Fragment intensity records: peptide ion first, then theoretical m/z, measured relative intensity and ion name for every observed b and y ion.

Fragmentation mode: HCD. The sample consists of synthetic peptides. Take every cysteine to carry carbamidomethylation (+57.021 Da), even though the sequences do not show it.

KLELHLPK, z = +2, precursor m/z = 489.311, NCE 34
147.113 <21.6>(y1)  242.186 <3.8>(b2)  244.166 <100.0>(y2)  311.190 <4.9>(b5^2)  357.250 <10.8>(y3)  367.732 <1.5>(b6^2)  371.229 <3.5>(b3)  416.258 <0.8>(b7^2)
425.263 <2.1>(y7^2)  484.313 <5.9>(b4)  607.393 <9.5>(y5)  621.372 <23.5>(b5)  734.456 <26.9>(b6)  736.435 <21.2>(y6)  849.519 <20.4>(y7)

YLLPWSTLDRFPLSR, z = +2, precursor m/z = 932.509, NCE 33
175.119 <38.0>(y1)  262.151 <5.9>(y2)  277.155 <88.2>(b2)  390.239 <6.5>(b3)  472.288 <20.1>(y4)  487.292 <2.3>(b4)  502.288 <3.2>(y8^2)  552.812 <3.4>(y9^2)
596.328 <6.0>(y10^2)  619.356 <28.8>(y5)  673.371 <2.5>(b5)  737.894 <100.0>(y12^2)  760.403 <2.4>(b6)  775.457 <52.0>(y6)  794.436 <34.4>(y13^2)  850.978 <8.5>(y14^2)
890.484 <2.0>(y7)  1089.562 <11.2>(b9)  1104.616 <2.4>(y9)  1191.648 <3.9>(y10)  1245.663 <7.7>(b10)  1377.727 <1.8>(y11)  1392.731 <4.3>(b11)  1474.780 <12.1>(y12)
1689.900 <14.4>(b14)

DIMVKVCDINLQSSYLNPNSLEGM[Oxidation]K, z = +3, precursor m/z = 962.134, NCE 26
147.113 <4.5>(y1)  229.118 <7.8>(b2)  351.170 <5.9>(y3)  360.159 <7.8>(b3)  459.227 <2.5>(b4)  480.212 <6.5>(y4)  594.791 <4.2>(b10^2)  651.333 <8.3>(b11^2)
802.395 <5.7>(b14^2)  846.421 <3.0>(b7)  891.424 <27.8>(y8)  940.468 <6.2>(b16^2)  961.448 <5.9>(b8)  962.478 <100.0>(y17^2)  1005.467 <17.3>(y9)  1074.532 <6.5>(b9)
1118.551 <10.4>(y10)  1146.554 <6.2>(b20^2)  1188.575 <8.1>(b10)  1203.096 <10.9>(b21^2)  1267.617 <10.9>(b22^2)  1281.614 <3.4>(y11)  1301.659 <6.3>(b11)  1369.645 <3.2>(b24^2)

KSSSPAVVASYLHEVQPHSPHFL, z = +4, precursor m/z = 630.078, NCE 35
132.102 <31.4>(y1)  244.129 <6.5>(b5^2)  279.170 <24.5>(y2)  329.182 <7.4>(b7^2)  378.716 <8.1>(b8^2)  390.198 <17.7>(b4)  416.229 <29.2>(y3)  443.223 <8.7>(y11^3)
513.282 <51.5>(y4)  535.272 <9.7>(y13^3)  558.288 <86.6>(b6)  657.357 <100.0>(b7)  664.331 <61.5>(y11^2)  728.875 <11.0>(b14^2)  737.373 <17.4>(y6)  756.425 <27.7>(b8)
778.409 <17.5>(b15^2)  834.426 <51.0>(y7)  842.439 <17.3>(b16^2)  845.920 <10.8>(y14^2)  881.439 <40.2>(y15^2)  930.973 <10.7>(y16^2)  1061.553 <18.9>(y9)  1190.595 <14.0>(y10)

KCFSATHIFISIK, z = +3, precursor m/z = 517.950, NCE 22
147.113 <25.5>(y1)  260.197 <6.3>(y2)  347.229 <3.7>(y3)  416.692 <49.2>(b7^2)  429.266 <17.0>(y7^2)  460.313 <3.4>(y4)  473.234 <34.4>(b8^2)  479.790 <4.2>(y8^2)
546.768 <9.7>(b9^2)  558.824 <3.9>(y10^2)  603.310 <7.9>(b10^2)  607.381 <37.8>(y5)  632.358 <23.7>(y11^2)  646.826 <20.3>(b11^2)  695.318 <18.6>(b6)  703.368 <12.0>(b12^2)
712.374 <100.0>(y12^2)  720.465 <31.2>(y6)  832.377 <6.0>(b7)  857.524 <5.0>(y7)

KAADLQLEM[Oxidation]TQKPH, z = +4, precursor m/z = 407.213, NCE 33
156.077 <100.0>(y1)  200.139 <3.8>(b2)  253.127 <48.8>(y6^3)  253.130 <48.8>(y2)  255.145 <0.9>(y4^2)  271.176 <10.7>(b3)  305.669 <3.2>(y5^2)  379.187 <17.2>(y6^2)
381.224 <15.1>(y3)  386.203 <80.1>(b4)  443.708 <10.8>(y7^2)  499.287 <21.8>(b5)  500.250 <11.0>(y8^2)  509.283 <6.4>(y4)  610.331 <16.7>(y5)  627.346 <4.3>(b6)
757.366 <5.9>(y6)  886.409 <1.7>(y7)